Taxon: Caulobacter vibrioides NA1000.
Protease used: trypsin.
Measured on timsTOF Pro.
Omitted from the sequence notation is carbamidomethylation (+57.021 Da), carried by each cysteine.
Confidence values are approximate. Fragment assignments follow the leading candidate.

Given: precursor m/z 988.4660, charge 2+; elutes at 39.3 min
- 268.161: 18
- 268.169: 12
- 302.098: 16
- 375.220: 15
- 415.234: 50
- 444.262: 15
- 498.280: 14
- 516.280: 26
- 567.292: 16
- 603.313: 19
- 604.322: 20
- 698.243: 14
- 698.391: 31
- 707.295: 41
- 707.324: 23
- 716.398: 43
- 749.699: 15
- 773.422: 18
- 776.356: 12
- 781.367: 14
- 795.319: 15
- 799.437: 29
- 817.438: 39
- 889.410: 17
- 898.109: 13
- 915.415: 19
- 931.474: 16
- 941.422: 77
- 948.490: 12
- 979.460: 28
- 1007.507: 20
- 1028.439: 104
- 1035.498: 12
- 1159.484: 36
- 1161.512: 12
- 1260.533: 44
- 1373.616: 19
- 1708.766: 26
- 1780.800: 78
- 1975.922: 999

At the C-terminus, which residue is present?
The residue is lysine (K).

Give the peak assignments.
375.220 = y3, 707.295 = y6, 941.422 = y8, 1028.439 = y9, 1159.484 = y10, 1260.533 = y11, 1373.616 = y12, 781.367 = y14²⁺, 1708.766 = y15, 268.169 = b3, 415.234 = b4, 516.280 = b5, 603.313 = b6, 716.398 = b7, 817.438 = b8, 948.490 = b9, 1035.498 = b10, 915.415 = b17²⁺, 498.280 = b5-H2O, 698.391 = b7-H2O, 799.437 = b8-H2O, 979.460 = prec-H2O²⁺, 1975.922 = prec, 302.098 = internal GDE

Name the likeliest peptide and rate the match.
PVAFTSLTMSPHCGDEVK, 0.99